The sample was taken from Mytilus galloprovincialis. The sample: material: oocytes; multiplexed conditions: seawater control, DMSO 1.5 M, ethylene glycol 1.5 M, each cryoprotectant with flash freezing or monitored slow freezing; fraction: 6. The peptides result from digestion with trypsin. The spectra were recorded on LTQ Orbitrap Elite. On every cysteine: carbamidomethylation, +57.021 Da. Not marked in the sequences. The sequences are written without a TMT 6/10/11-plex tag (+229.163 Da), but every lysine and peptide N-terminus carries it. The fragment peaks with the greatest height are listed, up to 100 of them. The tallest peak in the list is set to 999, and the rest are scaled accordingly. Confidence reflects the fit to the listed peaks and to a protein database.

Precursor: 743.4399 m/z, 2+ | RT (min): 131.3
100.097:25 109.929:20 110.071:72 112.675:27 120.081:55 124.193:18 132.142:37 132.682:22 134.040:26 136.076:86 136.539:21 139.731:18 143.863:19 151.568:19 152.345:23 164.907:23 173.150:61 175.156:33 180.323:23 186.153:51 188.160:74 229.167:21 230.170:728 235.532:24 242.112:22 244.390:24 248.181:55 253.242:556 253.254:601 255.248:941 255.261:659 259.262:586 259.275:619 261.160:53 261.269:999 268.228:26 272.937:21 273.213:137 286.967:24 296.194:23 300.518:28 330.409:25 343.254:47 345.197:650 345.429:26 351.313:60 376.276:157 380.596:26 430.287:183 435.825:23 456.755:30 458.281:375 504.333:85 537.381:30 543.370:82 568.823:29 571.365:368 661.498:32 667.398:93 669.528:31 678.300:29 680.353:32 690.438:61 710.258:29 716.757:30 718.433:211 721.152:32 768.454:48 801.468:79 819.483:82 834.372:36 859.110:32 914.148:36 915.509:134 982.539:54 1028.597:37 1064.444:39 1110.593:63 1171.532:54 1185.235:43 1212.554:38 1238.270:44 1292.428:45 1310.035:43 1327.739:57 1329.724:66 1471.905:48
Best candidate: DILFTYQK (confidence 0.99)
Modifications: only the fixed ones | Matched intensity: 33% | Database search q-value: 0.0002 | Taxon: Mytilus galloprovincialis | Neutral mass: 1484.865 Da | Order not fixed by the main ion series: none
Assigned peaks: 376.28: y1 | 504.33: y2 | 667.40: y3 | 915.51: y5 | 1028.60: y6 | 345.20: b1 | 458.28: b2 | 571.37: b3 | 718.43: b4 | 819.48: b5 | 982.54: b6 | 1110.59: b7 | 801.47: b5-H2O | 430.29: a2 | 543.37: a3 | 690.44: a4 | 120.08: imm F | 136.08: imm Y | 230.17: tag ion